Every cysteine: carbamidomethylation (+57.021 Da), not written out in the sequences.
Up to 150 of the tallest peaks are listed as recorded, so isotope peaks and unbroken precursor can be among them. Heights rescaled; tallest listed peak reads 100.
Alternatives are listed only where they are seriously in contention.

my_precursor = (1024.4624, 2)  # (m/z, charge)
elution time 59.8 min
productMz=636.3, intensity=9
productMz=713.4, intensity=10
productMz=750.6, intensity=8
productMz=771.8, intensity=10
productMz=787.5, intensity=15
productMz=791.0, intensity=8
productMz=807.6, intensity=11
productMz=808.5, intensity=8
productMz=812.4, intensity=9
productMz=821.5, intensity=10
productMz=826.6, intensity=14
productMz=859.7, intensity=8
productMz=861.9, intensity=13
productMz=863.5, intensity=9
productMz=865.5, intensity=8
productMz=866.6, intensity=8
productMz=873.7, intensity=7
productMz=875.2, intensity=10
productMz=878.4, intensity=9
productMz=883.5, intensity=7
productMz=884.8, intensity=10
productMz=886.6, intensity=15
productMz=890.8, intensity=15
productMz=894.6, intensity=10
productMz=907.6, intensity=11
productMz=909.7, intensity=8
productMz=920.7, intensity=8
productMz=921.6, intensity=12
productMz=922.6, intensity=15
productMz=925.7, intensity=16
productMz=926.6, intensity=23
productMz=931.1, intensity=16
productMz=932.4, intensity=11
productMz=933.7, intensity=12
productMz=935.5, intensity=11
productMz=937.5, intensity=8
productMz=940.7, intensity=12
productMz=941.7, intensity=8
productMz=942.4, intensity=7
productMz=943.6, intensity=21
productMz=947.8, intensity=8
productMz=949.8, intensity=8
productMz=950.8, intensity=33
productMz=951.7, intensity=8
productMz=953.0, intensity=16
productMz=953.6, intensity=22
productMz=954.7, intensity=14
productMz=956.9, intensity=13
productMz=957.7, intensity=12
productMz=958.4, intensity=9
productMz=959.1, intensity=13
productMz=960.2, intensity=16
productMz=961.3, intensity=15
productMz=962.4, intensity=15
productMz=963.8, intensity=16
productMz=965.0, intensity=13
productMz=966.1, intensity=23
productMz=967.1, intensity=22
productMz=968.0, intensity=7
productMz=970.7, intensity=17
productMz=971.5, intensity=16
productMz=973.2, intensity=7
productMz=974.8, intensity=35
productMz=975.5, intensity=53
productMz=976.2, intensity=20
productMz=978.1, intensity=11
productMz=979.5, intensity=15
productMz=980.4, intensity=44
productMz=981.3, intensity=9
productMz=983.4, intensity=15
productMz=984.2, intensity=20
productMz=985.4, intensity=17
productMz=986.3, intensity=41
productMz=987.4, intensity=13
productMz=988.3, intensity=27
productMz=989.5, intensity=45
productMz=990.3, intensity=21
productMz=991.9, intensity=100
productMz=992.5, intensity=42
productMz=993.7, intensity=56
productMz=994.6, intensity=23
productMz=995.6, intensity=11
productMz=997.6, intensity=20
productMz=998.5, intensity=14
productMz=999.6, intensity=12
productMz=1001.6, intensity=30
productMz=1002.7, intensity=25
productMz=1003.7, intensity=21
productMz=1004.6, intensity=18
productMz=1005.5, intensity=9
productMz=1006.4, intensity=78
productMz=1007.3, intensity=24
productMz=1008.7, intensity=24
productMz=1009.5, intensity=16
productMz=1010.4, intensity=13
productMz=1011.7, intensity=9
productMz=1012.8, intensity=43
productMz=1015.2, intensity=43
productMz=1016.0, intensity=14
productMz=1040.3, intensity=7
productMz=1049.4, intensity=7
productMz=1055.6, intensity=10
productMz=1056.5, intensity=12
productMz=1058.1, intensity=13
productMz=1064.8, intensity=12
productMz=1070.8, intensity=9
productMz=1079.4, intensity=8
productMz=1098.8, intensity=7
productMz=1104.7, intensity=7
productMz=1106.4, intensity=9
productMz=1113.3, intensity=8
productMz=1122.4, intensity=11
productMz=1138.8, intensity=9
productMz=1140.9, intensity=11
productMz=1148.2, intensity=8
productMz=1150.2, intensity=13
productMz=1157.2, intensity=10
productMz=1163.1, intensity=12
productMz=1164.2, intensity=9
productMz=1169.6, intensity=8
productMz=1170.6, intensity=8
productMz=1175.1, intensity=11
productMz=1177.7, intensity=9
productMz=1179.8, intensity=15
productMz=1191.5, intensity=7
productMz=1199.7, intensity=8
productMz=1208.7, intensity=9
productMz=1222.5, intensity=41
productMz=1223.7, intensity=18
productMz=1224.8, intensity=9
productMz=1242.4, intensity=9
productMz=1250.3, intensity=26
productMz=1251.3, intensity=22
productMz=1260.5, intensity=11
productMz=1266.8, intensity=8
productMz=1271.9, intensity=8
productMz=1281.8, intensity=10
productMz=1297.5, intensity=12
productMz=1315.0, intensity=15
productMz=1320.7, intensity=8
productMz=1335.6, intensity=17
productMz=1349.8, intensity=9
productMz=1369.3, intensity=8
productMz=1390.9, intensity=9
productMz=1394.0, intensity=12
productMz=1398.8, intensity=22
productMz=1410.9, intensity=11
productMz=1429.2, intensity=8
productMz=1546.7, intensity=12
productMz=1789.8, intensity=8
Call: STNGDTHLGGDNFDDEIIK (0.90)
Molecular formula: C85H130N24O35; Bond coverage: 7 of 18; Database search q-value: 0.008; Protein: Chaperone protein DnaK (dnaK, P0C922); Residues whose order the peaks leave open: S1-N3, G4-H7, G10-D11, F13-D15, E16-K19
Peak identities:
mz,ion
993.7,y8
975.5,y8-H2O
1015.2,precursor-H2O^2
1222.5,y11
994.6,y8 M+1
1223.7,y11 M+1
1335.6,y12
826.6,b8
1546.7,b15
713.4,b7
1169.6,b12
865.5,b9-H2O
873.7,y16^2
883.5,b9

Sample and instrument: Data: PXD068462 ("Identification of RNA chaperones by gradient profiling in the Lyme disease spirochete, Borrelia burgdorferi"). Origin (species): Borreliella burgdorferi. Sample conditions: run type: fraction series; strain: B31-5A4; material: cell lysate; medium: BSK-II medium; extract: glycerol gradient 10-40% fraction; fraction: fraction 1. Enzyme: trypsin. Instrument: LTQ Orbitrap Velos (fragmentation by CID). The fragment scans are low resolution (about ±0.5 m/z).